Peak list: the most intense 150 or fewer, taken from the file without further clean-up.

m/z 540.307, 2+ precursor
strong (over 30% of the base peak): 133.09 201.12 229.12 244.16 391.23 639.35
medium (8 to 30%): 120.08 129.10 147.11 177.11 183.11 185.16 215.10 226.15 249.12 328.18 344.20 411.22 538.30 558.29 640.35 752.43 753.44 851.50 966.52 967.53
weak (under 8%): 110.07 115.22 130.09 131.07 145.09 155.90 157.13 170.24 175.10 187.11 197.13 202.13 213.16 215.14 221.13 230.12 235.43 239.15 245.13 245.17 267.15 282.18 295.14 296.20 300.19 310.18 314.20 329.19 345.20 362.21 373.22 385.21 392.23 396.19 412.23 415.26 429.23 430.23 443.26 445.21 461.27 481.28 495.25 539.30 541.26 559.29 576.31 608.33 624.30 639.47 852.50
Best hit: IDVLTFFPK (0.99)
Formula: C54H82N10O13
Calculated mass: 1078.6063 Da
Bonds covered: 8 of 8
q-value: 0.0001
Precursor neutral mass: 1078.599 Da
Fragment matches: 147.11 y_1, 244.16 y_2, 391.23 y_3, 538.30 y_4, 639.35 y_5, 752.43 y_6, 851.50 y_7, 966.52 y_8, 229.12 b_2, 328.18 b_3, 129.10 y_1-H2O, 130.09 y_1-NH3, 226.15 y_2-H2O, 373.22 y_3-H2O, 310.18 b_3-H2O, 201.12 a_2, 300.19 a_3, 185.16 internal VL-CO, 187.11 internal DV-CO, 197.13 internal LT-H2O, 213.16 internal VL, 215.10 internal DV, 215.14 internal LT, 221.13 internal TF-CO, 245.13 internal FP, 249.12 internal TF, 267.15 internal FF-CO, 295.14 internal FF, 296.20 internal VLT-H2O, 314.20 internal VLT, 344.20 internal LTF-H2O, 362.21 internal LTF, 396.19 internal TFF, 429.23 internal DVLT, 461.27 internal VLTF, 120.08 immonium F, 202.13 a_2 isotope, 230.12 b_2 isotope, 245.17 y_2 isotope, 329.19 b_3 isotope, 345.20 internal LTF-H2O isotope, 392.23 y_3 isotope, 539.30 y_4 isotope, 640.35 y_5 isotope, 852.50 y_7 isotope, 967.53 y_8 isotope

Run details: The digestion used trypsin. Fragmentation was carried out by HCD, with Orbitrap Exploris 480 as the instrument.